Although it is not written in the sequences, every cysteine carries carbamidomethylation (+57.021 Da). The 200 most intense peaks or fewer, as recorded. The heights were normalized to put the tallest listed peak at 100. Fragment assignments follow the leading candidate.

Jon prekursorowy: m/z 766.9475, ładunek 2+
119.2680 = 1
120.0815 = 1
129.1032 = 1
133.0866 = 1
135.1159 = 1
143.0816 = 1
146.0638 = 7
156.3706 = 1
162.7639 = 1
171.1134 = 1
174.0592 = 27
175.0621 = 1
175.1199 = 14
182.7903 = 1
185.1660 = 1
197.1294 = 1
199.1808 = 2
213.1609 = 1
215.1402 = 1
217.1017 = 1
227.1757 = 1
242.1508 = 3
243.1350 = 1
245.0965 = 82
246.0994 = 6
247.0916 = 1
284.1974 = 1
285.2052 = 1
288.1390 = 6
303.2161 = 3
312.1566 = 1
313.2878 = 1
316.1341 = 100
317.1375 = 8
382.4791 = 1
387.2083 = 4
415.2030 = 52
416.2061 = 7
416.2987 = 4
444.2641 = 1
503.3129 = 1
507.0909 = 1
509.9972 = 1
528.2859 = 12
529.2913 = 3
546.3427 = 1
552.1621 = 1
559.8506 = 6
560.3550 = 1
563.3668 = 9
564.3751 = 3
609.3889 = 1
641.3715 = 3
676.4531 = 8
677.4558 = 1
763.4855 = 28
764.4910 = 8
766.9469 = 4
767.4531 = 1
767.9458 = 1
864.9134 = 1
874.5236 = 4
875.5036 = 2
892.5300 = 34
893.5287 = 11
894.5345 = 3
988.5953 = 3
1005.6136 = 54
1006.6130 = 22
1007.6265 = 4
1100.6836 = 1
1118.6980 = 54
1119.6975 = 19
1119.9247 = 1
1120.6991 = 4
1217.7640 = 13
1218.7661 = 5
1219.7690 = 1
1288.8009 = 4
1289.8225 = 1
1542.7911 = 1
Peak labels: 175.1199 -> y1; 303.2161 -> y2; 416.2987 -> y3; 563.3668 -> y4; 676.4531 -> y5; 763.4855 -> y6; 892.5300 -> y7; 1005.6136 -> y8; 503.3129 -> y8++; 1118.6980 -> y9; 559.8506 -> y9++; 1217.7640 -> y10; 609.3889 -> y10++; 1288.8009 -> y11; 174.0592 -> b1; 245.0965 -> b2; 316.1341 -> b3; 415.2030 -> b4; 528.2859 -> b5; 641.3715 -> b6; 285.2052 -> y2-H2O; 546.3427 -> y4-NH3; 874.5236 -> y7-H2O; 875.5036 -> y7-NH3; 988.5953 -> y8-NH3; 1100.6836 -> y9-H2O; 146.0638 -> a1; 217.1017 -> a2; 288.1390 -> a3; 387.2083 -> a4; 766.9469 -> prec++; 143.0816 -> int(AA); 171.1134 -> int(AV); 185.1660 -> int(VI-CO); 199.1808 -> int(IL-CO); 213.1609 -> int(VI); 215.1402 -> int(LE-CO); 227.1757 -> int(IL); 242.1508 -> int(AAV); 243.1350 -> int(LE); 284.1974 -> int(AVI); 120.0815 -> Imm-F; 175.0621 -> b1 isotope; 246.0994 -> b2 isotope; 317.1375 -> b3 isotope; 416.2061 -> b4 isotope; 529.2913 -> b5 isotope; 560.3550 -> y9++ isotope; 564.3751 -> y4 isotope; 677.4558 -> y5 isotope; 764.4910 -> y6 isotope; 767.4531 -> prec++ isotope; 893.5287 -> y7 isotope; 894.5345 -> y7 2nd isotope; 1006.6130 -> y8 isotope; 1119.6975 -> y9 isotope; 1120.6991 -> y9 2nd isotope; 1218.7661 -> y10 isotope; 1219.7690 -> y10 2nd isotope
Putative peptide: [+42.0106]-MAAVILESIFLKR (prob. 99%)
PTMs: acetylation on the N-terminus; Calculated mass: 1531.8796 Da; Explained intensity: 97%; Cleavages seen: 12 of 12; Precursor neutral mass: 1531.880 Da; Order not shown by the fragments: none

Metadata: This sample is of Homo sapiens origin. The protein sample was treated with trypsin for digestion. The spectra were recorded with HCD fragmentation.